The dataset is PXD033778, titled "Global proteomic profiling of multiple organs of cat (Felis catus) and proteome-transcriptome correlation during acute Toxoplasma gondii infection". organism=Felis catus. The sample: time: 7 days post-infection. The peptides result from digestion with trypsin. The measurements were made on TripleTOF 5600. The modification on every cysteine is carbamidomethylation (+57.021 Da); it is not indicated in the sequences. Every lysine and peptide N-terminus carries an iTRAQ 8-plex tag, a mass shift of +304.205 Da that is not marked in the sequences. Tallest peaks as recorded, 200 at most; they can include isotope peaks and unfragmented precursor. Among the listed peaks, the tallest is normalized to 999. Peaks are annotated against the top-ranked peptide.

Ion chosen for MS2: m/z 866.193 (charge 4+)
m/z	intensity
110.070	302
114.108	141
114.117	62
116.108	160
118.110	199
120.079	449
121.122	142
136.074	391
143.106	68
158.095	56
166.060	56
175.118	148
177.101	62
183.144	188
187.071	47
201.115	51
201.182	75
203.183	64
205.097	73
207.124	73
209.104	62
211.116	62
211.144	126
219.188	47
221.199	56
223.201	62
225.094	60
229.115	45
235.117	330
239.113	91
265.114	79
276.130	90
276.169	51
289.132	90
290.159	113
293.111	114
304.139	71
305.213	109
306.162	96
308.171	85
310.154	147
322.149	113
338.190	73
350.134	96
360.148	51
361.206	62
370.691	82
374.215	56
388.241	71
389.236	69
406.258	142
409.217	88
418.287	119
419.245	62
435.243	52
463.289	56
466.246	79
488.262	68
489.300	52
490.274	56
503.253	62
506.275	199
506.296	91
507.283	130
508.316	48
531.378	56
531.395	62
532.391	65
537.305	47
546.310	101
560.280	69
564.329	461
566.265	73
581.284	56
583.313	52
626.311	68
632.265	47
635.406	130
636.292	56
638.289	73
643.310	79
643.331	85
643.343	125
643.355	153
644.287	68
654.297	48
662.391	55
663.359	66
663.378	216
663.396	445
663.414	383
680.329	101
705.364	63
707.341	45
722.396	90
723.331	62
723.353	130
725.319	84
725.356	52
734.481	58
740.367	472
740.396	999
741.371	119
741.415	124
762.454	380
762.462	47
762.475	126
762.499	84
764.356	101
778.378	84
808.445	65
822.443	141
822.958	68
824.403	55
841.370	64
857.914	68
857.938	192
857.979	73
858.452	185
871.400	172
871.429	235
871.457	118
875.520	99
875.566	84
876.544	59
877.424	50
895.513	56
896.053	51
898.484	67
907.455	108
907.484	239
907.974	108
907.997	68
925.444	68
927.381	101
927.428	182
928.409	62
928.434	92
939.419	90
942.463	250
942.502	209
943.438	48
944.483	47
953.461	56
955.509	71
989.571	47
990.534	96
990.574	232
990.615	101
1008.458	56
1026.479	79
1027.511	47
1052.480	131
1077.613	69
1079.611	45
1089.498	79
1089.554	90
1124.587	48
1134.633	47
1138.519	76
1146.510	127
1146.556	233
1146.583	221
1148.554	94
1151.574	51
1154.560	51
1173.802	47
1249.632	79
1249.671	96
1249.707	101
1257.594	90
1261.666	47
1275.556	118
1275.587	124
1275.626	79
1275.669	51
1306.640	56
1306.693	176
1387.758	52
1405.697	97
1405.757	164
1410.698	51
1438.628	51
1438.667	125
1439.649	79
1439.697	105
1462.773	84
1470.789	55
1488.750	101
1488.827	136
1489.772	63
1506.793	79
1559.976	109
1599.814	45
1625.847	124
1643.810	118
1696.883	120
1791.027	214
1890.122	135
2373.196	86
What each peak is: 740.396 -> y6, 564.329 -> b3, 663.396 -> b4, 136.074 -> immonium Y, 235.117 -> internal PH, 110.070 -> immonium H, 942.463 -> y8, 907.484 -> b16(2+), 871.429 -> y7, 1146.556 -> y10, 990.574 -> b7, 118.110 -> tag reporter, 506.275 -> y4, 857.938 -> b15(2+), 1306.693 -> b11, 1405.757 -> b12, 116.108 -> tag reporter, 175.118 -> y1, 121.122 -> tag reporter, 406.258 -> b1, 114.108 -> tag reporter, 822.443 -> b14(2+), 723.353 -> y6-NH3, 635.406 -> a4, 507.283 -> y4 13C, 211.144 -> internal PI, 762.475 -> b5, 1438.667 -> y12, 1625.847 -> b14-H2O, 1275.587 -> y11, 1696.883 -> b15-H2O, 293.111 -> internal YE, 322.149 -> internal PHS, 305.213 -> tag ion, 546.310 -> b3-H2O, 306.162 -> y2, 350.134 -> internal YEG, 1249.671 -> b10, 239.113 -> internal TH, 289.132 -> y2-NH3, 1089.554 -> y9, 1257.594 -> y11-H2O, 409.217 -> internal VTHA, 2373.196 -> b21, 643.331 -> y5, 308.171 -> internal HAV, 875.566 -> b6, 370.691 -> y6(2+), 1506.793 -> b13, 205.097 -> internal GF, 207.124 -> internal PH-CO, 304.139 -> internal PHS-H2O, 1077.613 -> b8, 488.262 -> y4-H2O, 626.311 -> y5-NH3, 925.444 -> y8-NH3, 898.484 -> b16-H2O(2+), 114.117 -> tag reporter, 177.101 -> internal GF-CO, 209.104 -> internal HA, 419.245 -> y3, 503.253 -> internal PIYE, 158.095 -> y1-NH3, 489.300 -> b2-H2O, 1387.758 -> b12-H2O, 1134.633 -> b9, 187.071 -> internal EG, 707.341 -> internal PIYEGF
Call: TTGVVLDSGDGVTHAVPIYEGFAMPHSIMR
Estimated probability: 99%
Calculated monoisotopic mass: 3460.7426 Da | Matched intensity: 45% | Bonds covered: 27 of 29 | Order not fixed by the main ion series: T2-G3, P17-I18